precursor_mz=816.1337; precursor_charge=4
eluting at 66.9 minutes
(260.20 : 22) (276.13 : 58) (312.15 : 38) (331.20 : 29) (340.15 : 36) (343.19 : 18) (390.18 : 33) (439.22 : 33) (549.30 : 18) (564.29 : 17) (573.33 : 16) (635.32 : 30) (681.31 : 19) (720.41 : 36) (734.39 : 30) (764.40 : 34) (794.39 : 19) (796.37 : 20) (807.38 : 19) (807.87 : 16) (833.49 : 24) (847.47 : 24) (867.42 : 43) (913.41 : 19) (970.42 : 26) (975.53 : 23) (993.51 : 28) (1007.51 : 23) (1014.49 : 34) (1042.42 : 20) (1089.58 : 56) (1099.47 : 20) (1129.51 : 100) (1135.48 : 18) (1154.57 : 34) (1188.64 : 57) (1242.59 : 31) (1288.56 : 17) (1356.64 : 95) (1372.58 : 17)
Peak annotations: 331.20 (y3), 573.33 (y5), 720.41 (y6), 833.49 (y7), 993.51 (y8), 390.18 (b6²⁺), 913.41 (b14²⁺), 970.42 (b15²⁺), 1099.47 (b19²⁺), 975.53 (y8-H2O)
Hits:
1. KFTQC(cam)NIEEYHDFLNSGGGAC(cam)LFNKPSK, very likely
Chemical formula: C143H213N39O45S2; Calculated monoisotopic mass: 3260.5019 Da; Precursor error: +1.2 ppm; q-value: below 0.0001; Residues the ladder does not order: K1-N6, I7-L14, S16-G19, N24-K25, P26-K28

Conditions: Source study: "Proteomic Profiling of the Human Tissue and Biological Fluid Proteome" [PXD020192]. The sample originates from Homo sapiens. Sample details: material: frontal cortex; clinical group: normal. The proteins had been digested by trypsin. The instrument in this experiment was Q Exactive HF; ions were fragmented by HCD.